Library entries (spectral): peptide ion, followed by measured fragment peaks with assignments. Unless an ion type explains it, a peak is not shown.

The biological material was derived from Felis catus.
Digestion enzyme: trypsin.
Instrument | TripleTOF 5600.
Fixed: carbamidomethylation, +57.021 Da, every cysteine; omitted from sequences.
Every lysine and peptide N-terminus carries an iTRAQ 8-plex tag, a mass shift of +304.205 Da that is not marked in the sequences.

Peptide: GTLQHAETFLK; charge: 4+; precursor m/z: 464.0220
110.073,60 = imm(H) / 209.104,11 = int(HA) / 305.214,15 = cleaved tag / 362.234,17 = b1 / 445.263,8 = b2-H2O / 451.315,92 = y1 / 548.364,5 = a3 / 564.397,11 = y2
576.360,27 = b3 / 704.420,100 = b4 / 813.486,6 = a5 / 823.468,4 = b5-H2O / 841.477,35 = b5 / 912.516,21 = b6 / 1013.565,4 = a7 / 1041.562,22 = b7
1124.594,39 = b8-H2O / 1142.607,13 = b8
ID confidence: 99%

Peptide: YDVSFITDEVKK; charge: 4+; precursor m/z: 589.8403
136.077,6 = imm(Y) / 187.108,3 = int(VS) / 207.114,8 = int(SF-CO) / 215.139,3 = int(IT) / 235.108,3 = int(SF) / 245.078,4 = int(DE) / 305.210,15 = cleaved tag / 440.276,8 = a1
451.314,26 = y1 / 468.274,24 = b1 / 583.301,100 = b2 / 682.369,21 = b3 / 751.388,52 = b4-H2O / 769.402,30 = b4 / 883.612,8 = y2 / 898.462,8 = b5-H2O
916.463,17 = b5 / 982.684,4 = y3 / 1111.723,6 = y4 / 1226.757,7 = y5 / 1327.808,14 = y6 / 1440.881,4 = y7
ID confidence: 99%

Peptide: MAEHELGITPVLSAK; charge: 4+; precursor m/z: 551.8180
110.073,38 = imm(H) / 169.135,18 = int(PV-CO) / 197.129,15 = int(PV) / 201.125,8 = int(LS) / 267.110,8 = int(EH) / 305.211,21 = cleaved tag / 436.251,21 = b1 / 451.318,83 = y1
507.283,17 = b2 / 522.357,26 = y2 / 609.385,33 = y3 / 636.331,64 = b3 / 643.844,11 = b9 2+ / 722.464,10 = y4 / 773.395,42 = b4 / 902.435,66 = b5
1015.525,19 = b6 / 1072.541,100 = b7 / 1157.631,18 = a8 / 1185.620,12 = b8 / 1268.664,72 = b9-H2O
ID confidence: 99%

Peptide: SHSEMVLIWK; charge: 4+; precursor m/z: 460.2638
104.055,6 = imm(M) / 159.092,100 = imm(W) / 305.213,7 = cleaved tag / 310.690,5 = y2-NH3 2+ / 348.121,5 = int(SEM) / 392.242,21 = b1 / 451.314,62 = y1 / 501.303,10 = a2
529.302,31 = b2 / 588.339,6 = a3 / 598.324,26 = b3-H2O / 616.336,25 = b3 / 637.395,24 = y2 / 717.378,15 = a4 / 727.368,35 = b4-H2O / 745.377,17 = b4
848.423,13 = a5 / 876.416,61 = b5 / 947.493,13 = a6 / 975.487,14 = b6
ID confidence: 99%

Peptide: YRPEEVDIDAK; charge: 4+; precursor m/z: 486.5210
136.075,15 = imm(Y) / 305.211,20 = cleaved tag / 451.318,100 = y1 / 490.253,12 = b5 2+ / 522.349,16 = y2 / 637.374,11 = y3 / 711.359,9 = b9 2+ / 979.528,10 = b5
1078.574,14 = b6 / 1193.613,60 = b7 / 1306.688,8 = b8
ID confidence: 99%